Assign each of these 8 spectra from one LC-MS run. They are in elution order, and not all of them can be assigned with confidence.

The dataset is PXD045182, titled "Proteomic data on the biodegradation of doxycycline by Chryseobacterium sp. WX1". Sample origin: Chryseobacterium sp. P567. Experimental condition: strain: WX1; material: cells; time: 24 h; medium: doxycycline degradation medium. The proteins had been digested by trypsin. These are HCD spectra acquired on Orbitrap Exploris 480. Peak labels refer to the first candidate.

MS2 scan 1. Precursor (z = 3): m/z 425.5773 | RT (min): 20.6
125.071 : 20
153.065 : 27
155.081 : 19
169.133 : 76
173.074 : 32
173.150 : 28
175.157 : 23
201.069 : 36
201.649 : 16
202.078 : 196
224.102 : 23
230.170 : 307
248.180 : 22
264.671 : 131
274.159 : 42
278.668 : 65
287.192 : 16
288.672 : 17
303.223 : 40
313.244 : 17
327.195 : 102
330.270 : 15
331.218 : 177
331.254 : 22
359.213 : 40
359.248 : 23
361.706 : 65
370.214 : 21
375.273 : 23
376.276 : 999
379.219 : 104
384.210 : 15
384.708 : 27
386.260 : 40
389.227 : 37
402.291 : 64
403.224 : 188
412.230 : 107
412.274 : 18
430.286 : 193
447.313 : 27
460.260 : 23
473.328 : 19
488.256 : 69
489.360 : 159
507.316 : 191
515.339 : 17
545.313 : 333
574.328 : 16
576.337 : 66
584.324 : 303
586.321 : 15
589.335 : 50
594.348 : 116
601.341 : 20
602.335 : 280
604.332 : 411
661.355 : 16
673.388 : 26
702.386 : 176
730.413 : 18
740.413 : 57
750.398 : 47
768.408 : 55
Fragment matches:
- y1, 376.276
- b3, 545.313
- whole tag, 230.170
- b4-H2O, 584.324
- b4, 602.335
- b2, 430.286
- y2, 507.316
- b1, 331.218
- y3, 576.337
- a2, 402.291
- a6, 740.413
- b6, 768.408
- b6-H2O, 750.398
- a1, 303.223
- int(S[-18.0106]M), 201.069
- int(S[-18.0106]M-CO), 173.074
- y4, 673.388
- int(GPS[-18.0106]), 224.102
- y1-NH3, 359.248
- int(GP), 155.081
- y5, 730.413
- b2-H2O, 412.274
- y3^2, 288.672
ID: [+229.1629]-TVDGPS[-18.0106]MK[+229.1629] [fairly high, 85%]; another sequence or form [very low, 15%]

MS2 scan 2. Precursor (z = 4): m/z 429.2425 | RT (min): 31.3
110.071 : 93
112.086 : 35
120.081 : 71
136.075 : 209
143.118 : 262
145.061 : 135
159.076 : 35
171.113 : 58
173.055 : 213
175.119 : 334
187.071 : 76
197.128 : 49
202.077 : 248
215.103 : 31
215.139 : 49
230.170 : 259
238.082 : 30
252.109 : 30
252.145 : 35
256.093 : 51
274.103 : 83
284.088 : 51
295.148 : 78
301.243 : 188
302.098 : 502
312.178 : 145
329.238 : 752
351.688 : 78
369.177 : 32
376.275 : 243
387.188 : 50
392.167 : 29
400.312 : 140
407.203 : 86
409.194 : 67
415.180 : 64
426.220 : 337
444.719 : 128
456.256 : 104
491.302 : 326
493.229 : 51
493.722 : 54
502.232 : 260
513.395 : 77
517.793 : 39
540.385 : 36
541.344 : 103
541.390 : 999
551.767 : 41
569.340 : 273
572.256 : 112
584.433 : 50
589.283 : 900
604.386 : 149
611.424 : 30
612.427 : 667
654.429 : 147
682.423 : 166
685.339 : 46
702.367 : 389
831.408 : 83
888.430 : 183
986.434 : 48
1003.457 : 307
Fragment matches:
- b3, 541.390
- y4, 589.283
- b1, 329.238
- b4, 612.427
- int(N[+0.9840]GE), 302.098
- y5, 702.367
- y3, 426.220
- y1, 175.119
- y8, 1003.457
- int(AV-CO), 143.118
- y8^2, 502.232
- whole tag, 230.170
- int(N[+0.9840]G), 173.055
- imm. Y, 136.075
- a1, 301.243
- y7, 888.430
- y2, 312.178
- a2, 400.312
- int(N[+0.9840]G-CO), 145.061
- y7^2, 444.719
- y4-NH3, 572.256
- imm. H, 110.071
- y6-H2O^2, 407.203
- y6, 831.408
- y4^2, 295.148
- y5^2, 351.688
- a3, 513.395
- int(GE), 187.071
- y3-NH3, 409.194
- int(N[+0.9840]GEI), 415.180
- int(AV), 171.113
- y8-NH3^2, 493.722
- y8-H2O^2, 493.229
- int(N[+0.9840]GE-H2O), 284.088
- a4, 584.433
- y8-NH3, 986.434
- y5-NH3, 685.339
- y9^2, 551.767
- imm. R-NH3, 112.086
- int(GE-CO), 159.076
- int(VN[+0.9840]), 215.103
- int(NH), 252.109
ID: [+229.1629]-VVLAVN[+0.9840]GEIYNHR [fairly high, 90%]

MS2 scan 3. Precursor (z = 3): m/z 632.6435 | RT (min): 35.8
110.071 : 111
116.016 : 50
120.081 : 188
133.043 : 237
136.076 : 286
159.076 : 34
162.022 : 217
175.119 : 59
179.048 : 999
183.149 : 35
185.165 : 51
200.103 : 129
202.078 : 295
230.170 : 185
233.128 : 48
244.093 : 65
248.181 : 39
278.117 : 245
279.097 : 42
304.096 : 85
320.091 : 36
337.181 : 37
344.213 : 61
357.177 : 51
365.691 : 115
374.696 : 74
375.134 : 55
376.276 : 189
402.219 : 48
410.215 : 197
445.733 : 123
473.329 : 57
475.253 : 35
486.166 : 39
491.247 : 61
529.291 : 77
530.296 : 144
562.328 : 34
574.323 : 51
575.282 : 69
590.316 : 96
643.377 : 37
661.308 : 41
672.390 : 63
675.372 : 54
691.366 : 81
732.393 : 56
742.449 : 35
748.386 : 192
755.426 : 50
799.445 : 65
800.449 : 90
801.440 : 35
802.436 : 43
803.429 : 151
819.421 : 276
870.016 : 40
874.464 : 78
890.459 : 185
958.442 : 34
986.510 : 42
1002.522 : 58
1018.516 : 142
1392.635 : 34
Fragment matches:
- y1, 179.048
- b6, 819.421
- y2, 278.117
- imm. C(cam), 133.043
- b5, 748.386
- whole tag, 230.170
- b7, 890.459
- b8, 1018.516
- int(GAA), 200.103
- b3, 590.316
- int(MDG), 304.096
- b4, 691.366
- int(DGA), 244.093
- b2, 491.247
- b1, 344.213
- int(QMD), 375.134
- int(DGAI), 357.177
- b6-CH4SO, 755.426
- b12, 1392.635
ID: [+229.1629]-NM[+15.9949]VTGAAQMDGAILVC[+57.0215] [high, 99%]

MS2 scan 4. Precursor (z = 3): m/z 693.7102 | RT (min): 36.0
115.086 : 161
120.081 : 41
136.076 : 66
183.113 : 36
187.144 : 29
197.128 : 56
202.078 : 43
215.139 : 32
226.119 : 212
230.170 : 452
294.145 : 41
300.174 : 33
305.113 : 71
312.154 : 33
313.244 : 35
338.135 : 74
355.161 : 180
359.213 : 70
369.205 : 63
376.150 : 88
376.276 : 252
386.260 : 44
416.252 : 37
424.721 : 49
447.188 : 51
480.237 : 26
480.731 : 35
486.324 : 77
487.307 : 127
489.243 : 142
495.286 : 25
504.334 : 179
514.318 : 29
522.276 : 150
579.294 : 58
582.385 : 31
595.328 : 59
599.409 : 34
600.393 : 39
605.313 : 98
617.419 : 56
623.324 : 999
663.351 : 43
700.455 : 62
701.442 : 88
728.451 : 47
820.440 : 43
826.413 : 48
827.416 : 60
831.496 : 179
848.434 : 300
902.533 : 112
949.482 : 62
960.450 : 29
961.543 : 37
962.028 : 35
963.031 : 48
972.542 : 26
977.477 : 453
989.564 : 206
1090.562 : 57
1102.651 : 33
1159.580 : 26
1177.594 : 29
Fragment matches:
- b3, 623.324
- b6, 977.477
- whole tag, 230.170
- b5, 848.434
- y1, 376.276
- int(PQ), 226.119
- y7, 989.564
- int(PQE), 355.161
- y5, 831.496
- y2, 504.334
- b2, 522.276
- y2-NH3, 487.307
- y6, 902.533
- b3-H2O, 605.313
- y2-H2O, 486.324
- b1, 359.213
- imm. Y, 136.076
- y4, 700.455
- a6, 949.482
- a3, 595.328
- b7, 1090.562
- y3, 617.419
- int(T[-18.0106]L), 197.128
- a5, 820.440
- y3-NH3, 600.393
- y5^2, 416.252
- y3-H2O, 599.409
- y8, 1102.651
- b8, 1177.594
- b6-NH3, 960.450
- y7-NH3, 972.542
- b8-H2O, 1159.580
- y7^2, 495.286
ID: [+229.1629]-EYTPQEISAMT[-18.0106]LQK[+229.1629] [fairly high, 90%]

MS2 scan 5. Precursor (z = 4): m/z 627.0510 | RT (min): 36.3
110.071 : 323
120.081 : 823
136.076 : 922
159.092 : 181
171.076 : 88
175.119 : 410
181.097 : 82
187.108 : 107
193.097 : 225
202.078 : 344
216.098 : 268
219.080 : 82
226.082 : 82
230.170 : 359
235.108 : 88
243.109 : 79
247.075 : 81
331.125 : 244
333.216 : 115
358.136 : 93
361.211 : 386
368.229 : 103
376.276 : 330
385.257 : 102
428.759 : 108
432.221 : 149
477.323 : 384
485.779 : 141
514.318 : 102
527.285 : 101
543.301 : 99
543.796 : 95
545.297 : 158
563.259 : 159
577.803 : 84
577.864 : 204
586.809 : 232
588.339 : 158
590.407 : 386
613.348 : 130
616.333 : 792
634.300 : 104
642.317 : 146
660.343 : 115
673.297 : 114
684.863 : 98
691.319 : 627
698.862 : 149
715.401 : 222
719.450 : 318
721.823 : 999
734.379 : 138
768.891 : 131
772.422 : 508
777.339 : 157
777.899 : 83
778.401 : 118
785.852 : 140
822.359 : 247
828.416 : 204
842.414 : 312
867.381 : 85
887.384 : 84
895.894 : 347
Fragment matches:
- y13^2, 721.823
- imm. Y, 136.076
- b4, 616.333
- y6, 691.319
- b6, 772.422
- y1, 175.119
- b1, 361.211
- whole tag, 230.170
- y16^2, 895.894
- y7, 822.359
- b5, 715.401
- y4, 563.259
- b3, 545.297
- a4, 588.339
- y14-NH3^2, 777.339
- y3, 432.221
- y14^2, 785.852
- a1, 333.216
- y12^2, 673.297
- y5, 634.300
- b3-H2O, 527.285
- y15^2, 867.381
- y16-NH3^2, 887.384
ID: [+229.1629]-MPSAVGYQPTLASEMGAMQER and a sodium ion in place of a proton (+21.982 Da), position not fixed by the fragments [fairly high, 90%]

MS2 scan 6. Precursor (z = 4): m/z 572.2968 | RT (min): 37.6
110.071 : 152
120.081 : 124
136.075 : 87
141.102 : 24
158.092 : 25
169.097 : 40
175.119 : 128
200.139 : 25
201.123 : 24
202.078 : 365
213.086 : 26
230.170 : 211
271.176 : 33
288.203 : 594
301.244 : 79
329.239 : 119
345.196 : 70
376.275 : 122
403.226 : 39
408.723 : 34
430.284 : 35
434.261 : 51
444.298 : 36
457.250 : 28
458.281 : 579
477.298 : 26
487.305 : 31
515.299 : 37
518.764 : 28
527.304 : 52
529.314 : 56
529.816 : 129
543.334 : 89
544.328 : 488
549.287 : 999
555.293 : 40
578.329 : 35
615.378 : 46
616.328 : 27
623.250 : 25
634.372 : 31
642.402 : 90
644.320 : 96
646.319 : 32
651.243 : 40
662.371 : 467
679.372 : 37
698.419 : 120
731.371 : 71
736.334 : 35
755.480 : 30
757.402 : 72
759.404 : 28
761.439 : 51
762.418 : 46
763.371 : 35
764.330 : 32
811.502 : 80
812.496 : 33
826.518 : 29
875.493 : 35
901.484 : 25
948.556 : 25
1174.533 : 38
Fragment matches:
- b3, 549.287
- y2, 288.203
- b4, 662.371
- whole tag, 230.170
- imm. H, 110.071
- y1, 175.119
- imm. F, 120.081
- y6-CH4SO, 698.419
- y7-CH4SO, 811.502
- y14-CH4SO^2, 731.371
- b5, 761.439
- b2, 434.261
- y6, 762.418
- y5, 615.378
- y9-NH3^2, 555.293
- y3, 403.226
- y7, 875.493
- y14^2, 763.371
- y2-NH3, 271.176
- a4, 634.372
- y1-NH3, 158.092
- y8-CH4SO, 948.556
ID: [+229.1629]-GFDIVSGGT[-18.0106]DNHLM[+15.9949]LVDLR [low, 40%]; [+229.1629]-GFDIVS[-18.0106]GGTDNHLM[+15.9949]LVDLR [very low, 25%]; [+229.1629]-GFDIVSGGTD[-18.0106]NHLM[+15.9949]LVDLR [very low, 15%]; another sequence or form [very low, 20%]
The peaks do not settle the modification site.

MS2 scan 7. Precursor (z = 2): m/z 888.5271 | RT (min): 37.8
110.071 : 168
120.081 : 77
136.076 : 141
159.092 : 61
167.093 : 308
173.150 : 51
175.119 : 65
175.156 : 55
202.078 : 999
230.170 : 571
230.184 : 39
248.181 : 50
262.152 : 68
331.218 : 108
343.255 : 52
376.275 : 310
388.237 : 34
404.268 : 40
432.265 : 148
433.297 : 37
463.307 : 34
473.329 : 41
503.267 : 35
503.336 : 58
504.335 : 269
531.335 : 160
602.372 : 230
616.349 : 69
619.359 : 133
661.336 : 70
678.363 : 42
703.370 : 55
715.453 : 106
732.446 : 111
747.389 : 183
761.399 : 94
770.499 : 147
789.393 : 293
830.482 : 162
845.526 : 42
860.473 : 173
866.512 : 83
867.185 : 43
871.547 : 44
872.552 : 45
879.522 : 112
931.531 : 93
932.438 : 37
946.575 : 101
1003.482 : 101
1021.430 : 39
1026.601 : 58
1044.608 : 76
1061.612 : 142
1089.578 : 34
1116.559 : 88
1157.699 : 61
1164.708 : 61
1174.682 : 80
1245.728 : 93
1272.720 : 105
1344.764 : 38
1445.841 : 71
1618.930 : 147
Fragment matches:
- whole tag, 230.170
- y1, 376.275
- y2, 504.335
- b4, 602.372
- b6, 830.482
- b3, 531.335
- b2, 432.265
- y7, 1061.612
- y3, 619.359
- prec-H2O^2, 879.522
- y4, 732.446
- b1, 331.218
- b5, 715.453
- b10, 1272.720
- y6, 946.575
- y9, 1245.728
- b7, 931.531
- y8, 1174.682
- b8, 1044.608
- y11, 1445.841
- b9, 1157.699
- b8-H2O, 1026.601
- a3, 503.336
- y5, 845.526
- a2, 404.268
ID: [+229.1629]-TTVAIDTIIN[+0.9840]QK[+229.1629] [high, 99%]

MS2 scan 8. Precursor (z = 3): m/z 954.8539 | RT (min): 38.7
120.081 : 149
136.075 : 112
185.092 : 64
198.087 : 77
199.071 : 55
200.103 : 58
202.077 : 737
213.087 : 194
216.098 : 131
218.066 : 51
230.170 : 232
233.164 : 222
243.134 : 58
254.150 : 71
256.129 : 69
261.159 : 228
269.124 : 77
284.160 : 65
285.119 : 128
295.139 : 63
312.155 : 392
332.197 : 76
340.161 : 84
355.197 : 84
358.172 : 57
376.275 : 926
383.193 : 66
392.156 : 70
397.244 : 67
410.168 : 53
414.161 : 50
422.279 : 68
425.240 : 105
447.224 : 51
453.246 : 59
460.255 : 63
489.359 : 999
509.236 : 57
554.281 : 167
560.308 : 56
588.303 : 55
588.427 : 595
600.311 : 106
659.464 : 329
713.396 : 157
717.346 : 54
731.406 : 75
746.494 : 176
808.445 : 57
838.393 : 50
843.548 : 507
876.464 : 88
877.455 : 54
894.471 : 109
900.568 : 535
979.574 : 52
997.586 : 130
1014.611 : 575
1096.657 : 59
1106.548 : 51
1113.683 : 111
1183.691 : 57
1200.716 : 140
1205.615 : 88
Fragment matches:
- y2, 489.359
- y1, 376.275
- y3, 588.427
- y8, 1014.611
- y7, 900.568
- y6, 843.548
- int(PDV), 312.155
- y4, 659.464
- whole tag, 230.170
- b2, 261.159
- a2, 233.164
- int(PD), 213.087
- y5, 746.494
- int(PDVIE), 554.281
- b7-H2O, 713.396
- imm. F, 120.081
- y10, 1200.716
- int(SQ), 216.098
- y8-NH3, 997.586
- imm. Y, 136.075
- y9, 1113.683
- b8, 894.471
- b6-H2O, 600.311
- int(PDVI), 425.240
- b8-H2O, 876.464
- b11, 1205.615
- int(PSAV), 355.197
- int(NGP), 269.124
- int(SQ-H2O), 198.087
- b3, 332.197
- b7, 731.406
- int(PSA), 256.129
- y6^2, 422.279
- int(PS), 185.092
- b4, 460.255
- y9-NH3, 1096.657
- int(AQ), 200.103
- int(IE), 243.134
- int(AQGT), 358.172
- y10-NH3, 1183.691
- b10, 1106.548
ID: FLAQGTIYPDVIESQSVNGPSAVIK[+229.1629] [high, 99%]